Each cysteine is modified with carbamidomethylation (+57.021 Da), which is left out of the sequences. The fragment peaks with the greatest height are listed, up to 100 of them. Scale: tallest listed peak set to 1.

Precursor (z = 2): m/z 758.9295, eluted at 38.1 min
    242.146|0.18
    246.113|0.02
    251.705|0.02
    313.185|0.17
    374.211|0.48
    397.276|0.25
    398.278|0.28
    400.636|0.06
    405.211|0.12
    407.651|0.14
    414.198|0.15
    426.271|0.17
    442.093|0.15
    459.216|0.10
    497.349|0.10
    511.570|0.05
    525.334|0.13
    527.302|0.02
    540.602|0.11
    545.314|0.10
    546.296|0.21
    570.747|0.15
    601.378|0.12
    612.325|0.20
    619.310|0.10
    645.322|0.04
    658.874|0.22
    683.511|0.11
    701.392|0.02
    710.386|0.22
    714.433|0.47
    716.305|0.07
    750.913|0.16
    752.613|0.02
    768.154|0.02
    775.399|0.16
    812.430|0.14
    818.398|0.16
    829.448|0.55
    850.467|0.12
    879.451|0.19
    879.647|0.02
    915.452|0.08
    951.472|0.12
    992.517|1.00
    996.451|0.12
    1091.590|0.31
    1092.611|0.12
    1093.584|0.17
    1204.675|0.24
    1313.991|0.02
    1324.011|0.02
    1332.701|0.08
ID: AIGALVYDNLIAQR (confidence 99%)
Formula: C68H113N19O20 | Explained intensity: 51% | Bonds covered: 8 of 13 | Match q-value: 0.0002
Fragment assignments:
  992.517 y8
  829.448 y7
  374.211 y3
  714.433 y6
  1091.590 y9
  398.278 a5
  1204.675 y10
  546.296 y9++
  242.146 b3
  313.185 b4
  426.271 b5
  812.430 y7-NH3
  525.334 b6
  1332.701 y12

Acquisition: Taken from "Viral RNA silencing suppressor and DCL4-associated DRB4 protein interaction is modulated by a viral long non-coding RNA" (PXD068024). Sample species: Nicotiana benthamiana. Experimental condition: material: leaf; treatment: TurboID-EYFP-p14 (bait); extract: streptavidin enrichment of biotinylated proteins; dose: 200 µM biotin; time: 40 h post-infiltration plus 6 h biotin; method: timsTOF Pro 2, DDA. enzyme=trypsin.